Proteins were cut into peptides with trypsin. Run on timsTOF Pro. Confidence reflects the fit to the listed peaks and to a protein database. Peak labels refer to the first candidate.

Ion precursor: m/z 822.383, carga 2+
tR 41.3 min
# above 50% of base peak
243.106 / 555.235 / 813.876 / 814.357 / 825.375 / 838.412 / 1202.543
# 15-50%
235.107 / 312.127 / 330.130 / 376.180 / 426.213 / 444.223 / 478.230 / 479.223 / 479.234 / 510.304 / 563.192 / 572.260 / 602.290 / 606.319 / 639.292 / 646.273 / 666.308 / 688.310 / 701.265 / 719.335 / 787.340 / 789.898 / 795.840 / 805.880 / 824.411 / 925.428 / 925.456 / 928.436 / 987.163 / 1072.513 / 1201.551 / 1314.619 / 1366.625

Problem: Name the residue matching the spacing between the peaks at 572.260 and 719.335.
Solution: A residue mass of 147.068, that of phenylalanine (F), matches the observed gap of 147.075.

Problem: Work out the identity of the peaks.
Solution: 478.230 -> y4; 606.319 -> y5; 838.412 -> y7; 925.456 -> y8; 1072.513 -> y9; 1201.551 -> y10; 1314.619 -> y11; 243.106 -> b2; 572.260 -> b5; 719.335 -> b6; 1366.625 -> b12; 312.127 -> b3-18; 555.235 -> b5-17; 813.876 -> p-17(2+); 235.107 -> int(FS)

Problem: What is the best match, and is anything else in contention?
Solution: NQSLEFSTMKAEMK - very high

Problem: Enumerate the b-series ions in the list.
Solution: b2, b5, b6 and b12.

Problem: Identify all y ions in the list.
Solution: y4, y5, y7, y8, y9, y10 and y11.

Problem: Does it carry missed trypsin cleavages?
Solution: Yes, 1; the enzyme did not cut after K10.